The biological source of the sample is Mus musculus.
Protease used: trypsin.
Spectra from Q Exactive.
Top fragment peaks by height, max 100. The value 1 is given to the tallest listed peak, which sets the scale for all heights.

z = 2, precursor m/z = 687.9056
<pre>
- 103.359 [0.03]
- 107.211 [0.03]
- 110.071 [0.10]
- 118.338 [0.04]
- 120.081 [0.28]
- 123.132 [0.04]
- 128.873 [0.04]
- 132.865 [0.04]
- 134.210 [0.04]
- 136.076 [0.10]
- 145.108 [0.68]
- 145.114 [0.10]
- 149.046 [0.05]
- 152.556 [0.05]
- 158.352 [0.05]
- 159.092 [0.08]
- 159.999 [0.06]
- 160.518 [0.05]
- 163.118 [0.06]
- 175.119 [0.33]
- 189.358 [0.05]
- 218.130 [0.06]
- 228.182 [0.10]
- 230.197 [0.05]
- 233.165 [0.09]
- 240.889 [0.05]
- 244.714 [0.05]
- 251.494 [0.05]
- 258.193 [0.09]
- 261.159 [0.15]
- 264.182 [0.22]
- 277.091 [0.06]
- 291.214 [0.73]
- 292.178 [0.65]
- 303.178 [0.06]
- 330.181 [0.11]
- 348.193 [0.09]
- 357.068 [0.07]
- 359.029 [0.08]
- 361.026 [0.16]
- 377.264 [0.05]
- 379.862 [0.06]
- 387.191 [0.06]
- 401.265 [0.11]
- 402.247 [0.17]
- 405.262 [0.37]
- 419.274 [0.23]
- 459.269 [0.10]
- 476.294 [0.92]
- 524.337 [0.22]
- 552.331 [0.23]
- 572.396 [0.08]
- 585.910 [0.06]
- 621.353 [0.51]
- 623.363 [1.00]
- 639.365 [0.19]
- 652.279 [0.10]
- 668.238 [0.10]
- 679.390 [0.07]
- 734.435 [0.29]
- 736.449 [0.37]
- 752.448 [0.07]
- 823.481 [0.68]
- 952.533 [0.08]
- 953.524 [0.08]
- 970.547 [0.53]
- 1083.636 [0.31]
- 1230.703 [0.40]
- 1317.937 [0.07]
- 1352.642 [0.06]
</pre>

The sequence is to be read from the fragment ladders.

With m/z 687.9056 and charge 2+, the precursor has a neutral mass of 1373.797 Da.

y series, reading in from the C-terminus, initial value water plus a proton (19.018):
y1 291.214: +272.196 = K(+144.10)
y2 419.274: +128.060 = Q
y3 476.294: +57.020 = G
y4 623.363: +147.069 = F
y5 736.449: +113.086 = L/I
y6 823.481: +87.032 = S
y7 970.547: +147.066 = F
y8 1083.636: +113.089 = L/I
Beyond the last y ion, up to the whole peptide (MH+): 291.17 = F with the terminal +144.10

b fragments, read from the N-terminus, starting with one proton (1.007):
b1 292.178: +291.171 = F with the terminal +144.10
b2 405.262: +113.084 = L/I
b3 552.331: +147.069 = F
b4 639.365: +87.034 = S
b5 752.448: +113.083 = L/I

The matching peptide is [+144.1021]-FLFSLFGQK[+144.1021]; 1373.795 Da is its calculated mass. The masses do not tell L from I, so that choice is not read from the ladders.

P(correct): 99%
Labelled peaks: y1 = 291.21, y2 = 419.27, y3 = 476.29, y4 = 623.36, y5 = 736.45, y6 = 823.48, y7 = 970.55, y8 = 1083.64, b1 = 292.18, b2 = 405.26, b3 = 552.33, b4 = 639.37, b5 = 752.45, y2-H2O = 401.27, y2-NH3 = 402.25, y3-NH3 = 459.27, y7-H2O = 952.53, y7-NH3 = 953.52, b4-H2O = 621.35, b5-H2O = 734.44, a1 = 264.18, a2 = 377.26, a3 = 524.34, p-NH3++ = 679.39, LF-CO internal = 233.17, LF internal = 261.16, LFS-H2O internal = 330.18, LFS internal = 348.19, F immonium = 120.08, whole tag = 145.11